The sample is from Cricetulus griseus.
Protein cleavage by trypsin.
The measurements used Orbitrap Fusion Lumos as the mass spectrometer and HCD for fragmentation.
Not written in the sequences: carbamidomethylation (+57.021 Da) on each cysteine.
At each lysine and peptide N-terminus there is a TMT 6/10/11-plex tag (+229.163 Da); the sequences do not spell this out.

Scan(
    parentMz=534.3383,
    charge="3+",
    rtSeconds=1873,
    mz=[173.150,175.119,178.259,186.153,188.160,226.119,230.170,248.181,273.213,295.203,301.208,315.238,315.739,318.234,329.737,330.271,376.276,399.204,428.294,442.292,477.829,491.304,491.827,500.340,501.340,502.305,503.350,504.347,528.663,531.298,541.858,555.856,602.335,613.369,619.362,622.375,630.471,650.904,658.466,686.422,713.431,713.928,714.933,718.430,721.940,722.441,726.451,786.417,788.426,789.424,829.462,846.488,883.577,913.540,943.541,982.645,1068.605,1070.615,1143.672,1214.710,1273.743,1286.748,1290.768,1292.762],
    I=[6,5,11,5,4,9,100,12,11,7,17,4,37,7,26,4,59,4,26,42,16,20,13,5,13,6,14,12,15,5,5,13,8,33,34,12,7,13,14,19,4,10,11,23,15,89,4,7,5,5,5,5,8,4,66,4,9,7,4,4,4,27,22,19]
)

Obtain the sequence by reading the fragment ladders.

From precursor m/z 534.3383 and charge 3+, the neutral mass comes to 1599.993 Da.

y series (read from the C-terminus; start 19.018, water plus a proton):
y1 376.276: +357.258 = K(+229.16)
y2 491.304: +115.028 = D
y3 619.362: +128.058 = Q
y4 718.430: +99.068 = V
y5 846.488: +128.058 = Q
y6 943.541: +97.053 = P
Step from the final y ion to the whole peptide (MH+): 657.46 = a gap (could be A + K(+229.16), after taking off the terminal +229.16, in either order)

Here is the b series, read from the N-terminus and starting from a proton (1.007):
b1 301.208: +300.201 = A with the terminal +229.16
b2 658.466: +357.258 = K(+229.16)
b4 883.577: +225.111 = a gap (could be P + Q, in either order)
b5 982.645: +99.068 = V
(MH+ - H2O) less the final b ion: 600.34 = a stretch that the mass alone does not identify

Record: peptide AKPQVQDK, matched; mass 1599.992 Da, calculated.

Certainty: firm, 99%
Fragment annotation: 226.119 int PQ, 230.170 intact tag, 273.213 a1, 301.208 b1, 329.737 b2^2+, 376.276 y1, 442.292 b4^2+, 491.304 y2, 491.827 b5^2+, 528.663 p-17^3+, 555.856 b6^2+, 602.335 y3-17, 613.369 b7^2+, 619.362 y3, 630.471 a2, 650.904 y7^2+, 658.466 b2, 718.430 y4, 829.462 y5-17, 846.488 y5, 883.577 b4, 943.541 y6, 982.645 b5